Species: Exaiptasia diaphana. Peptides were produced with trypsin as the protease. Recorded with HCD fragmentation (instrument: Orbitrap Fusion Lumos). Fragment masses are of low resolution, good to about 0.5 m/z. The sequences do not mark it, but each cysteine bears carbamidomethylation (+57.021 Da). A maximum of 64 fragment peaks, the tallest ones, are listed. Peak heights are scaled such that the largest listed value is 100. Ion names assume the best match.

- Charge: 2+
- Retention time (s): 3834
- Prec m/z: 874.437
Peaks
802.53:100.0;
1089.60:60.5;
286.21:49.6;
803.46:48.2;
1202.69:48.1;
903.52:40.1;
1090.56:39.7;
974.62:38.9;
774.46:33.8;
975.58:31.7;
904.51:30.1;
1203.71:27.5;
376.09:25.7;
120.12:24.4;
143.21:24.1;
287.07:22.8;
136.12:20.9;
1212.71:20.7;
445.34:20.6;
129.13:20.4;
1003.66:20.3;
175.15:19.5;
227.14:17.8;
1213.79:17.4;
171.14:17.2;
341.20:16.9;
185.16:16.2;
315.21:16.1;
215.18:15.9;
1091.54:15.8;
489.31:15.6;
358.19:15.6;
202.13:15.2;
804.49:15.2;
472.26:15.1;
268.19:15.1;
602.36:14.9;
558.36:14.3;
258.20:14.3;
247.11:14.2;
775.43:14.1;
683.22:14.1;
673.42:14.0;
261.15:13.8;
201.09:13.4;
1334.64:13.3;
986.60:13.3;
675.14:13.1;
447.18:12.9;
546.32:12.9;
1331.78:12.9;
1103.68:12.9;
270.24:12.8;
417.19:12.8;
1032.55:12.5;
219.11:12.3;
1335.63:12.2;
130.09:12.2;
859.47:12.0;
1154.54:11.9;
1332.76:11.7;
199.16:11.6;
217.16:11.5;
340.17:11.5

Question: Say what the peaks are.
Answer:
- imm. F, 120.12
- a2, 143.21
- b2, 171.14
- y1, 175.15
- a3, 258.20
- b3-H2O, 268.19
- b3, 286.21
- b4, 417.19
- y4, 445.34
- b5, 546.32
- y5, 558.36
- b7, 774.46
- b7 iso1, 775.43
- y7, 802.53
- y7 iso1, 803.46
- y8, 903.52
- y9, 974.62
- y10, 1089.60
- y10 iso1, 1090.56
- y11, 1202.69
- y11 iso1, 1203.71
- y12, 1331.78
- y12 iso1, 1332.76

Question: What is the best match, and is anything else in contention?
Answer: {"AVDMELDATPFLGNVR": 0.99}

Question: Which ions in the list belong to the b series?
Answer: b2, b3, b4, b5 and b7.

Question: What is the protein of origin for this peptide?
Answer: Peroxiredoxin-5 (A0A913WR39), residues 134 to 149.